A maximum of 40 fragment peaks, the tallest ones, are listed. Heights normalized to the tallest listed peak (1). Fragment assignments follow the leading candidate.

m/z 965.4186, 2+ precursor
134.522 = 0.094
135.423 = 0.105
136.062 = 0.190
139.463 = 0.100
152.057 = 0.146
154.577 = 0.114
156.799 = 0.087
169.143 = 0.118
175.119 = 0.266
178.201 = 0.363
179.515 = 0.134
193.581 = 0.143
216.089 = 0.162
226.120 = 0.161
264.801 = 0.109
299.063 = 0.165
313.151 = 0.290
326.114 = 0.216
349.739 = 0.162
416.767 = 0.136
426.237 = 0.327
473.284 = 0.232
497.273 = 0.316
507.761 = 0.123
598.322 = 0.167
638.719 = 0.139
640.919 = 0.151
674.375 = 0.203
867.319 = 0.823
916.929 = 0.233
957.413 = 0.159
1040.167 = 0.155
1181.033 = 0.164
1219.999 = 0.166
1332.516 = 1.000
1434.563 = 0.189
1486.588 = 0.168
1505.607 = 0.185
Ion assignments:
y1 +R	175.119
y2 +C[Trioxidation]	326.114
y7	867.319
y12	1332.516
b3 +SPQ	313.151
b4 +L	426.237
b5 +A	497.273
b6 +T	598.322
y14-H2O	1486.588
internal-PQ	226.120
Candidates:
1) SPQLATPGSSHPGEEEC[Trioxidation]R (tentative)
Measured neutral mass: 1928.823 Da

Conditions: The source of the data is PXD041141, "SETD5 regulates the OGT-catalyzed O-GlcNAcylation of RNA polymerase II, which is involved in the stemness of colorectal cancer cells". Sample origin: Homo sapiens. Anti-FLAG immunoprecipitation of SETD5, SDS-PAGE band excision, in-gel tryptic digestion; nanoLC C18 on an Orbitrap Fusion Lumos with HCD and oxonium-ion-triggered EThcD, data-dependent acquisition. Experimental condition: strain: HEK293T; material: cells, anti-FLAG immunoprecipitate (SETD5 gel band); genotype: Flag-SETD5 and OGT overexpression; treatment: Thiamet-G (OGA inhibitor); extract: anti-FLAG immunoprecipitation, in-gel tryptic digest. Proteolytic enzyme: trypsin. Tandem mass spectra were obtained on Orbitrap Fusion Lumos by means of HCD fragmentation.